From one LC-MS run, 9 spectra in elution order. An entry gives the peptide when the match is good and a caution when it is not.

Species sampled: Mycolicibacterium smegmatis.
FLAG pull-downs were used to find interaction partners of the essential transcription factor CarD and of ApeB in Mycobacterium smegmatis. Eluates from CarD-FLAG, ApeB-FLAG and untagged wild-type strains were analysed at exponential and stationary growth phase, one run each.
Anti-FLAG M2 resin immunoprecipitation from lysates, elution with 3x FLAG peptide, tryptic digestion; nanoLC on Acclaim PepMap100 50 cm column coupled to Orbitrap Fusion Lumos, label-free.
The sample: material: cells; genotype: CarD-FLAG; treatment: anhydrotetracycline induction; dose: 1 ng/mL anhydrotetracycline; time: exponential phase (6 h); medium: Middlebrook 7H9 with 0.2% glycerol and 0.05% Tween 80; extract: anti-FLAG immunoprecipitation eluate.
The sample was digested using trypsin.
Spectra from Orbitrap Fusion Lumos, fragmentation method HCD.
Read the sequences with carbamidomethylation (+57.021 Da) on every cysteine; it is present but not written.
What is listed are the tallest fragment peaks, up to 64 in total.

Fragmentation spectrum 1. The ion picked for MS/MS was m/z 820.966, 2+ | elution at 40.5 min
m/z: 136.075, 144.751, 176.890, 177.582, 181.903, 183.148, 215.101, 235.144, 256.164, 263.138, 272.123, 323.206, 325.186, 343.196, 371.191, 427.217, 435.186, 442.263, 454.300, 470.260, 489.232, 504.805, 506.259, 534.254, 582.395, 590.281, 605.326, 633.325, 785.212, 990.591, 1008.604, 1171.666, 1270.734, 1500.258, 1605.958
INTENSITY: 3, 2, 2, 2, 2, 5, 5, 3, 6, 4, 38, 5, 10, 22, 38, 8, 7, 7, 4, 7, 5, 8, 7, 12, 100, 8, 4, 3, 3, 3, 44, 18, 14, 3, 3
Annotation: 582.395 = y5, 1008.604 = y9, 504.805 = y9²⁺, 1171.666 = y10 +Y, 1270.734 = y11 +V, 215.101 = b2 +VD, 272.123 = b3 +G, 371.191 = b4 +V, 470.260 = b5 +V, 633.325 = b6 +Y, 990.591 = y9-H2O, 343.196 = a4, 442.263 = a5, 605.326 = a6, 235.144 = VY-CO internal, 256.164 = GVV internal, 263.138 = VY internal, 323.206 = PPK internal, 427.217 = PLTD internal, 136.075 = imm Y
Best match: VDGVVYPLTDPPKLK [90%]
Modifications: none | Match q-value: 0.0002 | Order taken from the database: V1-D2, P7-D10, P11-K15

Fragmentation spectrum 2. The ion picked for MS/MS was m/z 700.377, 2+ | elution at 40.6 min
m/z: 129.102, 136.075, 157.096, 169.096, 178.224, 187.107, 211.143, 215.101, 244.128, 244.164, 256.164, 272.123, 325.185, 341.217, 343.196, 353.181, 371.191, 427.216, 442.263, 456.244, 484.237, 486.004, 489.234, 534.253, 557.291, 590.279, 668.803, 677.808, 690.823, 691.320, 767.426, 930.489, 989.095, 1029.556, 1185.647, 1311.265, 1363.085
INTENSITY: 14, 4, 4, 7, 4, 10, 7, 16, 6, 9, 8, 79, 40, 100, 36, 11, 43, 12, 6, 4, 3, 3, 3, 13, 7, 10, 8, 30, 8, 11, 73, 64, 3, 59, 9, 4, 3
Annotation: 244.164 = y2 +PK, 341.217 = y3 +P, 456.244 = y4 +D, 557.291 = y5 +T, 767.426 = y7 +PL, 930.489 = y8 +Y, 1029.556 = y9 +V, 1185.647 = y11 +GV, 215.101 = b2 +VD, 272.123 = b3 +G, 371.191 = b4 +V, 129.102 = y1-H2O, 353.181 = b4-H2O, 187.107 = a2, 244.128 = a3, 343.196 = a4, 157.096 = GV internal, 211.143 = PL internal, 256.164 = GVV internal, 427.216 = PLTD internal, 136.075 = imm Y
Best match: VDGVVYPLTDPPK [99%]
Modifications: none | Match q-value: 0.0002 | Order taken from the database: V1-D2, P7-L8, P12-K13

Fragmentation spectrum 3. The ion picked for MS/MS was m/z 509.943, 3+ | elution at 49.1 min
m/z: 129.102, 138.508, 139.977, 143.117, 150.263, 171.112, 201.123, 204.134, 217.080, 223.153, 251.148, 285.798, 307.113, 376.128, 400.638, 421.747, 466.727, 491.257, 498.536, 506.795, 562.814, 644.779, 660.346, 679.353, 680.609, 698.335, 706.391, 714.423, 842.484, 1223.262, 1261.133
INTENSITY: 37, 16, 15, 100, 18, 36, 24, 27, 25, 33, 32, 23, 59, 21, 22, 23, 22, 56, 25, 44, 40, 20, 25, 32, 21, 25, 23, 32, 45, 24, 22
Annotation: 204.134 = y2 +GK, 714.423 = y6, 842.484 = y8 +GA, 421.747 = y8²⁺, 506.795 = y10²⁺ +GL, 679.353 = y13²⁺ +TDE, 171.112 = b2 +GL, 129.102 = y1-H2O, 562.814 = y11-NH3²⁺, 143.117 = a2
Best match: GLTDEGLGAHLFLGK [90%]
Modifications: none | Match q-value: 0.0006 | Order taken from the database: G1-L2, T3-E5, G6-L7, G8-A9, H10-L13, G14-K15

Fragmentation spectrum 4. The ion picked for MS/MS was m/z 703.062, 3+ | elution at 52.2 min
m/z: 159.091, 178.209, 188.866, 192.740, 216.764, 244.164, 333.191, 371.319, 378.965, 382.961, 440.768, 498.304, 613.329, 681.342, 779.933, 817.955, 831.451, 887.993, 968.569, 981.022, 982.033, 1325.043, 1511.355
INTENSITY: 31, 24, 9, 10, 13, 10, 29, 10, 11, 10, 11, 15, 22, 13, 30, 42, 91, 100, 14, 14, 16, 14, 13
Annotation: 333.191 = y2 +WK, 613.329 = y15³⁺, 498.304 = b4, 831.451 = b14²⁺, 887.993 = b15²⁺ +L, 159.091 = imm W
Best match: RILDRLYGYEVSPVLWK [90%]
Modifications: none | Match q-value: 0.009 | Order taken from the database: R1-I2, L3-D4, R5-V14, W16-K17

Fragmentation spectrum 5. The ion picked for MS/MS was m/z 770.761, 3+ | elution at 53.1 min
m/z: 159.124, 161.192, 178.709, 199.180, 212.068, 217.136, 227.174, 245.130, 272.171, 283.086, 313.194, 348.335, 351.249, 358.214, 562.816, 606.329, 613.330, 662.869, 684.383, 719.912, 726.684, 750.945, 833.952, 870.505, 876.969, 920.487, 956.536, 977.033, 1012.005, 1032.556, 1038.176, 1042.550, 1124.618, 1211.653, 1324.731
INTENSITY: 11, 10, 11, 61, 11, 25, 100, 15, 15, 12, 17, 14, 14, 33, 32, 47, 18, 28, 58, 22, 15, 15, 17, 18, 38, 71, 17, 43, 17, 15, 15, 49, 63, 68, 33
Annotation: 272.171 = y2 +PR, 684.383 = y6, 956.536 = y9 +SGK, 1124.618 = y11 +PA, 562.816 = y11²⁺, 1211.653 = y12 +S, 606.329 = y12²⁺, 1324.731 = y13 +L, 662.869 = y13²⁺, 876.969 = y17²⁺, 920.487 = y18²⁺ +S, 977.033 = y19²⁺ +L, 1042.550 = y20²⁺ +M, 227.174 = b2 +IL, 358.214 = b3 +M, 199.180 = a2, 217.136 = LM-CO internal, 245.130 = LM internal
Best match: ILMLSSNNILSPASGKPLAMPR [90%]
Modifications: none | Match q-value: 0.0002 | Order taken from the database: S6-I9, P12-A13, S14-K16, P17-M20, P21-R22

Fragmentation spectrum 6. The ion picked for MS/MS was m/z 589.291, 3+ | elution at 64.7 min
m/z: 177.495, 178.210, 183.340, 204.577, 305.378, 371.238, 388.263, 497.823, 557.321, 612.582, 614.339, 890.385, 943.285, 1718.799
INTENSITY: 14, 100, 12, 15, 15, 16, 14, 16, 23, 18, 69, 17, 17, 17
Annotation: 371.238 = y3 +PVR, 557.321 = y4 +W, 614.339 = y5 +G, 890.385 = b9-H2O
Best match: TASEEFTAAMLGWPVR [60%]

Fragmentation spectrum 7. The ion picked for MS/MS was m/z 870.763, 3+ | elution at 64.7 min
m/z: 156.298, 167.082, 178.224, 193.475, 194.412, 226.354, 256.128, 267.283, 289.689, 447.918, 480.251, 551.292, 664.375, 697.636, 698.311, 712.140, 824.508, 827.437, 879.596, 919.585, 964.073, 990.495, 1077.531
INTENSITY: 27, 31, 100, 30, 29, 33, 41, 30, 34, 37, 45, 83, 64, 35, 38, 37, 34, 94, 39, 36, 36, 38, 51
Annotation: 480.251 = y4, 551.292 = y5 +A, 664.375 = y6 +L, 827.437 = y7 +Y, 990.495 = y8 +Y, 1077.531 = y9 +S, 256.128 = PGT internal
Best match: KPTVAWAETYPGTMSYYLASAFR [90%]
Modifications: none | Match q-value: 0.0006 | Order taken from the database: K1-M14, S20-R23

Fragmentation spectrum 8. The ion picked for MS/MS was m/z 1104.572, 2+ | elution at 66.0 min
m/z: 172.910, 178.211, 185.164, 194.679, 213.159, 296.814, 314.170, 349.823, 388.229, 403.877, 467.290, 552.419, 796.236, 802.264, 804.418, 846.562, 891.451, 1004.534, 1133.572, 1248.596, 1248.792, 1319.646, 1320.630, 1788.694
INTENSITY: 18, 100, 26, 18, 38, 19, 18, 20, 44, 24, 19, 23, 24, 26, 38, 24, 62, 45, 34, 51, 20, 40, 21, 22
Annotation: 388.229 = y3 +VNR, 804.418 = y7, 891.451 = y8 +S, 1004.534 = y9 +I, 1133.572 = y10 +E, 1248.596 = y11 +D, 1319.646 = y12 +A, 213.159 = b2 +LV, 185.164 = a2
Best match: LVLTYDALADEISSETVVNR [90%]
Modifications: none | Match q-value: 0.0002 | Order taken from the database: L1-V2, L3-L8, S14-V17, V18-R20

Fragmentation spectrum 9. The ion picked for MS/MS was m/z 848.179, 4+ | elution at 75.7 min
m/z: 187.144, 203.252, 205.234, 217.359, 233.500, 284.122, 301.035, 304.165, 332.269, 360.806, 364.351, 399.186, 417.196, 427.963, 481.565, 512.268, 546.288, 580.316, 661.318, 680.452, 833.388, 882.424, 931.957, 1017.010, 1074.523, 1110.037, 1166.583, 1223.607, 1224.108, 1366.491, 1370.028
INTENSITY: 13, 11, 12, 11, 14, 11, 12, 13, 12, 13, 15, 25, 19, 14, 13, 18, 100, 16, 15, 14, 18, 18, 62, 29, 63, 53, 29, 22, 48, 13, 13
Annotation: 546.288 = y4, 661.318 = y5 +D, 882.424 = y14²⁺, 931.957 = y15²⁺ +V, 1017.010 = y17²⁺ +GI, 1074.523 = y18²⁺ +D, 1110.037 = y19²⁺ +A, 1166.583 = y20²⁺ +L, 1223.607 = y21²⁺ +N, 417.196 = b4, 399.186 = b4-H2O, 512.268 = b5-H2O, 187.144 = a2, 1224.108 = y21²⁺ iso1
Best match: LTDSIETALNLADGIVVLEFVDREDDHPHR [90%]
Modifications: none | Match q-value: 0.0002 | Order taken from the database: L1-S4, I5-L9, G14-I15, V17-D25, H27-R30